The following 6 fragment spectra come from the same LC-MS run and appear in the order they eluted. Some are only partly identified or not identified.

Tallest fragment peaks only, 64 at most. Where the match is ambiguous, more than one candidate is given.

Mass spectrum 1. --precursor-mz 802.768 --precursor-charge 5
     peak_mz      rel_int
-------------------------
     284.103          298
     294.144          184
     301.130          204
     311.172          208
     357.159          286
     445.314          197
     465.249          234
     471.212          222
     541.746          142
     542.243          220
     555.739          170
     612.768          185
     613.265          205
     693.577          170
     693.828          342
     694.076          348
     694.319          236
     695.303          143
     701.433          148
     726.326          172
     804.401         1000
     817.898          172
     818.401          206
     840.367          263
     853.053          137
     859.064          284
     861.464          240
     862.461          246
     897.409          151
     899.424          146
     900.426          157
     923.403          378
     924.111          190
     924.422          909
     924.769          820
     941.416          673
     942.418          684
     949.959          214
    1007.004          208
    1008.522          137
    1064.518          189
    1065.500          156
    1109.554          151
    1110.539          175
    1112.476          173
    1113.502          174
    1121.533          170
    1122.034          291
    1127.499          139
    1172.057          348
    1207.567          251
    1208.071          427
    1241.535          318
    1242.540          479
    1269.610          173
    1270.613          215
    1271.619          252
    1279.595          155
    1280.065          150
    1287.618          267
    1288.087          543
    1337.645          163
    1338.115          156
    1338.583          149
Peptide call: DVLHC(+57.02)TNTWNPVC(+57.02)ATDDITYHNIC(+57.02)TFC(+57.02)QQK(+57.02)LK
Confidence in the match: outside chance
Annotated peaks: 445.314 = y3 | 701.433 = y5 | 861.464 = y6 | 1008.522 = y7 | 1269.610 = y9 | 465.249 = b4 | 726.326 = b6 | 840.367 = b7 | 941.416 = b8 | 471.212 = b8++ | 1127.499 = b9 | 1241.535 = b10 | 1338.583 = b11 | 923.403 = b8-H2O | 555.739 = b9-NH3++ | 311.172 = int NPV | 357.159 = int PVC(+57.02) | 862.461 = y6 iso1 | 942.418 = b8 iso1 | 1242.540 = b10 iso1 | 1270.613 = y9 iso1 | 1271.619 = y9 iso2

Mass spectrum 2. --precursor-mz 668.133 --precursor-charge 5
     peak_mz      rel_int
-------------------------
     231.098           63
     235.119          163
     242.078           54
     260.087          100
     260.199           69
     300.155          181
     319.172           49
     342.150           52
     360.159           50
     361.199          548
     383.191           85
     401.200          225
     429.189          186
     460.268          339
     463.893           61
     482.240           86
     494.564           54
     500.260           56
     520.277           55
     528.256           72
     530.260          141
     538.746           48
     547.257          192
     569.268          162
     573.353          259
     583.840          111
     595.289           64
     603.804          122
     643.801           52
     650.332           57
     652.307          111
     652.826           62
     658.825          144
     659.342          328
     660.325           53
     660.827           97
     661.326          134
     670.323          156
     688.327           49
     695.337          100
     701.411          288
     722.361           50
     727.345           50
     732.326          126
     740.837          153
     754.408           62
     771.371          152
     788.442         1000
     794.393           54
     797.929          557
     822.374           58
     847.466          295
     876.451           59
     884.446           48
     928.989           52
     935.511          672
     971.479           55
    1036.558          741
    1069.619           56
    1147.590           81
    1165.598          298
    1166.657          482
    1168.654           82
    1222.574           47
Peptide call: HPAEN(+0.98)GKPNFLNC(+57.02)YVSGFHPPEIEIDLLK
Confidence in the match: favoured
Also possible: HPAENGKPN(+0.98)FLNC(+57.02)YVSGFHPPEIEIDLLK - outside chance
Annotated peaks for the leading candidate: 260.199 = y2 | 1069.619 = y9 | 1166.657 = y10 | 583.840 = y10++ | 754.408 = y13++ | 797.929 = y14++ | 847.466 = y15++ | 928.989 = y16++ | 235.119 = b2 | 547.257 = b10++ | 603.804 = b11++ | 660.827 = b12++ | 740.837 = b13++ | 822.374 = b14++ | 538.746 = b10-NH3++ | 595.289 = b11-NH3++ | 652.307 = b12-NH3++ | 732.326 = b13-NH3++ | 429.189 = int SGFH | 661.326 = b12++ iso1

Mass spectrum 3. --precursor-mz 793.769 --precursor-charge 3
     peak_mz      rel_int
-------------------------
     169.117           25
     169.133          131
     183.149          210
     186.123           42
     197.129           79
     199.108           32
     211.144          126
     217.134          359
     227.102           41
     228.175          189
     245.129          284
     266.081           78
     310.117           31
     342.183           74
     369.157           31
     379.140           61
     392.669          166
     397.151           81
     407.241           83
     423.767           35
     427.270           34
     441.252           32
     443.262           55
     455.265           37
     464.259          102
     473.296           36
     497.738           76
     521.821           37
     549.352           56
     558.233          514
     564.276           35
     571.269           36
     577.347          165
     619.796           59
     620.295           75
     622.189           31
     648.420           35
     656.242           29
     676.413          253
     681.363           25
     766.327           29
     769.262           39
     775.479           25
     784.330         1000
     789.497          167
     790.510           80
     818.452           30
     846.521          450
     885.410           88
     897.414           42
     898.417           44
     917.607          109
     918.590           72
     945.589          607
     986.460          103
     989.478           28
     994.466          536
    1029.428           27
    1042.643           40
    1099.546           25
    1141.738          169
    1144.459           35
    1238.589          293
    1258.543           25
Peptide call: AVVHGIVLGVPVPFPIPEPD(-18.01)GC(+57.02)K
Confidence in the match: probable
Share of listed intensity explained: 80%
Annotated peaks: 558.233 = y5 | 784.330 = y7 | 392.669 = y7++ | 897.414 = y8 | 994.466 = y9 | 497.738 = y9++ | 571.269 = y10++ | 1238.589 = y11 | 619.796 = y11++ | 407.241 = b4 | 464.259 = b5 | 577.347 = b6 | 676.413 = b7 | 789.497 = b8 | 846.521 = b9 | 423.767 = b9++ | 945.589 = b10 | 473.296 = b10++ | 1042.643 = b11 | 521.821 = b11++ | 766.327 = y7-H2O | 549.352 = a6 | 648.420 = a7 | 169.133 = int VP-CO | 183.149 = int PI-CO | 197.129 = int VP | 199.108 = int PE-CO | 211.144 = int PI | 217.134 = int PF-CO | 227.102 = int PE | 245.129 = int PF | 342.183 = int PFP | 441.252 = int PVPF | 455.265 = int PFPI | 681.363 = int PFPIPE | 620.295 = y11++ iso1 | 898.417 = y8 iso1

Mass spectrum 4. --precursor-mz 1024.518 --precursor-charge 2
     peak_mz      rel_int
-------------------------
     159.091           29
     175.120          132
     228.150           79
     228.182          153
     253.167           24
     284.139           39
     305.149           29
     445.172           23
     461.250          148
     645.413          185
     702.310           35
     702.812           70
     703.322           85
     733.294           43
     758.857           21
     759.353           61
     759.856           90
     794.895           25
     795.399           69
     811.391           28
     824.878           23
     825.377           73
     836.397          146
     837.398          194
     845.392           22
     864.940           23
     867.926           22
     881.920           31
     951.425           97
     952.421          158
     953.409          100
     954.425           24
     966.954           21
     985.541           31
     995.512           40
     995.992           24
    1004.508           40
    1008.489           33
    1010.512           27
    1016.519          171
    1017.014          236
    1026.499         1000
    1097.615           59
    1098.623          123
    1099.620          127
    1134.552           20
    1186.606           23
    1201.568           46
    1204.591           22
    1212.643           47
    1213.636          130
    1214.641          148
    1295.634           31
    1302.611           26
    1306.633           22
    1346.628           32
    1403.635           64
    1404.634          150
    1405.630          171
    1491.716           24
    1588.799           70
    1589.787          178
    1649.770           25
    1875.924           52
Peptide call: (+27.99)-YLRPYDDISHDLMLLR
Confidence in the match: outside chance
Annotated peaks: 175.120 = y1 | 645.413 = y5 | 1097.615 = y9 | 1212.643 = y10 | 305.149 = b2 | 461.250 = b3 | 836.397 = b6 | 951.425 = b7 | 1403.635 = b11 | 702.310 = b11++ | 758.857 = b12++

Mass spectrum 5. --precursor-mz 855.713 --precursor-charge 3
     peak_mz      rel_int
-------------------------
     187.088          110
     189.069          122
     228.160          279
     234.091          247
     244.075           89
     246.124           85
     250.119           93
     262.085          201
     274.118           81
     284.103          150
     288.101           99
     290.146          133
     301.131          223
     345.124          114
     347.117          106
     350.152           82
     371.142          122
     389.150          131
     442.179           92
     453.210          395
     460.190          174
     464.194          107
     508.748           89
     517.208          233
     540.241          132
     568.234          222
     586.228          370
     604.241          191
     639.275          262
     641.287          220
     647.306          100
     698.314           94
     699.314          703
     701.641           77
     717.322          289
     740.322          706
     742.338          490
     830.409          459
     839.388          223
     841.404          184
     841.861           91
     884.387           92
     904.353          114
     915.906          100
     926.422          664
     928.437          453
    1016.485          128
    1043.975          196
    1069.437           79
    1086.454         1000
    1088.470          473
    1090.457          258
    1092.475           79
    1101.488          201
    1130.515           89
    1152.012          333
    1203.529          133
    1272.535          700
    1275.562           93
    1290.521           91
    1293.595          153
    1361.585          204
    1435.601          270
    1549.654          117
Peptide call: (+26.02)-C(+57.02)TTAGSLLWNYWC(+57.02)SVTADYDR
Confidence in the match: uncertain
Annotated peaks: 290.146 = y2 | 453.210 = y3 | 568.234 = y4 | 639.275 = y5 | 740.322 = y6 | 839.388 = y7 | 926.422 = y8 | 1086.454 = y9 | 1272.535 = y10 | 1435.601 = y11 | 1549.654 = y12 | 288.101 = b2 | 389.150 = b3 | 460.190 = b4 | 517.208 = b5 | 604.241 = b6 | 717.322 = b7 | 830.409 = b8 | 1016.485 = b9 | 1293.595 = b11 | 1069.437 = y9-NH3 | 915.906 = y14-H2O++ | 371.142 = b3-H2O | 442.179 = b4-H2O | 586.228 = b6-H2O | 699.314 = b7-H2O | 301.131 = int WN | 347.117 = int WC(+57.02) | 350.152 = int YW | 464.194 = int WNY

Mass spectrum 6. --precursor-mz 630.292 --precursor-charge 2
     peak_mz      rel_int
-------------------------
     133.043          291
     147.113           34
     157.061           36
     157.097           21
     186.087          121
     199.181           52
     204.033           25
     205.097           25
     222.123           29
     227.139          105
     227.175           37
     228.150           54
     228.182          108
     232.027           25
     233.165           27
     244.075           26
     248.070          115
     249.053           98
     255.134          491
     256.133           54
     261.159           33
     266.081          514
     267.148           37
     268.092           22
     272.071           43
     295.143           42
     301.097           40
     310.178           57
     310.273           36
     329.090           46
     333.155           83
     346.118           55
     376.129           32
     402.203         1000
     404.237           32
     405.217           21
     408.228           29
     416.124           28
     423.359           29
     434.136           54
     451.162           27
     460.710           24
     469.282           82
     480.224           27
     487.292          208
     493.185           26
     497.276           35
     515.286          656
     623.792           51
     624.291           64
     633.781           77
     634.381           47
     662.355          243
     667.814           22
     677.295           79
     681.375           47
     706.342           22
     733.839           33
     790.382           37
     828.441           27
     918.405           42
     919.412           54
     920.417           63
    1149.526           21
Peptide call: (+26.02)-LDFLFFGQC(+57.02)S
Confidence in the match: probable
Share of listed intensity explained: 71%
Annotated peaks: 266.081 = y2 | 451.162 = y4 | 255.134 = b2 | 402.203 = b3 | 515.286 = b4 | 662.355 = b5 | 248.070 = y2-H2O | 376.129 = y3-H2O | 434.136 = y4-NH3 | 497.276 = b4-H2O | 227.139 = a2 | 487.292 = a4 | 186.087 = int GQ | 205.097 = int FG | 233.165 = int FL-CO | 261.159 = int FL | 267.148 = int FF-CO | 295.143 = int FF | 333.155 = int FGQ | 346.118 = int GQC(+57.02) | 408.228 = int FLF | 480.224 = int FFGQ | 493.185 = int FGQC(+57.02) | 133.043 = immonium C(cam)

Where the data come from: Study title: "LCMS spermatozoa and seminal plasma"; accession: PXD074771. Sample from Equus caballus. Sample details: material: seminal plasma. The protein sample was treated with trypsin for digestion. Mass spectrometer Q Exactive HF, fragmentation HCD.